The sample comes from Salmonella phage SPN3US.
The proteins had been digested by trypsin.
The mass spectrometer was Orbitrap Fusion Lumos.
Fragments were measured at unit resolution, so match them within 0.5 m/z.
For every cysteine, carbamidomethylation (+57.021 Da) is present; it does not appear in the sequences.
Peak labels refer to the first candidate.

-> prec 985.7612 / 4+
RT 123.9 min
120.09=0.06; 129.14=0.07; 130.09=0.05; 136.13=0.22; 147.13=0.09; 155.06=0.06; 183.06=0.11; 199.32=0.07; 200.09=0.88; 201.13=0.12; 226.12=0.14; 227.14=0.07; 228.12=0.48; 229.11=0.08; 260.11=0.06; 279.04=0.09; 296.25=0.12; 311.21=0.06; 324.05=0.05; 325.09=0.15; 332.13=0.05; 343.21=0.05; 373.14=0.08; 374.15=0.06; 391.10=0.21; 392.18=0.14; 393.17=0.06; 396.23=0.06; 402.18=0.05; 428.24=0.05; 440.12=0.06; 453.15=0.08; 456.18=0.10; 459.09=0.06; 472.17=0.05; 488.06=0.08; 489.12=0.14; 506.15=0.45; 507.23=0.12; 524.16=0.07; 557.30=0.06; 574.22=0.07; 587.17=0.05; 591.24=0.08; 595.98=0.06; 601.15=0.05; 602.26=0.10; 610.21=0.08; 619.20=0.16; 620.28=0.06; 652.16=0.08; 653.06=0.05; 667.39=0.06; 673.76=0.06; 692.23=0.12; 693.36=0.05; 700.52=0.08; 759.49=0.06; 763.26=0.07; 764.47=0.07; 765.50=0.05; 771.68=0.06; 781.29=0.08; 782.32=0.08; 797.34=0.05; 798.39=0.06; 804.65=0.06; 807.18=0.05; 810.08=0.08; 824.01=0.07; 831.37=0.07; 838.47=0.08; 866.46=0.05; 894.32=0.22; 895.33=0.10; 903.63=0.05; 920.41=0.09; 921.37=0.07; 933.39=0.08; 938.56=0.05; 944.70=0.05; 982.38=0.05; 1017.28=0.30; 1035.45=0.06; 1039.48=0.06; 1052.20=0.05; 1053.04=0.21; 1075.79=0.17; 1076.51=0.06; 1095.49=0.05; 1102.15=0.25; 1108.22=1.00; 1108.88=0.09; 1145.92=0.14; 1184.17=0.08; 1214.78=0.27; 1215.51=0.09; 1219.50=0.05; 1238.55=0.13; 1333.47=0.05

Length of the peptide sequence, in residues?
35 residues long.

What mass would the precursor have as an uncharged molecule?
First m/z − 1.00728, then × 4: 3939.016 Da.

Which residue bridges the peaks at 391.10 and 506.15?
The peaks are 115.05 apart, matching aspartate (D) with residue mass 115.03.

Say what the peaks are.
y1 (147.13) | y2 (260.11) | y5 (692.23) | y7 (920.41) | y8 (1035.45) | y10 (1219.50) | y10²⁺ (610.21) | y18²⁺ (1017.28) | y19²⁺ (1053.04) | y20²⁺ (1102.15) | y22²⁺ (1214.78) | y22³⁺ (810.08) | y25³⁺ (933.39) | y29³⁺ (1075.79) | y30³⁺ (1108.22) | y31³⁺ (1145.92) | b2 (228.12) | b3 (391.10) | b4 (506.15) | b5 (619.20) | b12²⁺ (700.52) | b3-H2O (373.14) | b4-H2O (488.06) | b4-NH3 (489.12) | b5-NH3 (602.26) | a2 (200.09) | a5 (591.24) | b23-H2O²⁺ or y33³⁺ (1238.55) | F immonium (120.09) | Y immonium (136.13) | b4 13C (507.23) | b5 13C (620.28) | y5 13C (693.36)

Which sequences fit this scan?
NLYDLPPEEAKEIPQVAGSLEEALNALDLDREFLK
ID confidence: high

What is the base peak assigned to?
m/z 1108.22 = y30³⁺; the last 30 residues (PPEEAKEIPQVAGSLEEALNALDLDREFLK), charge 3+.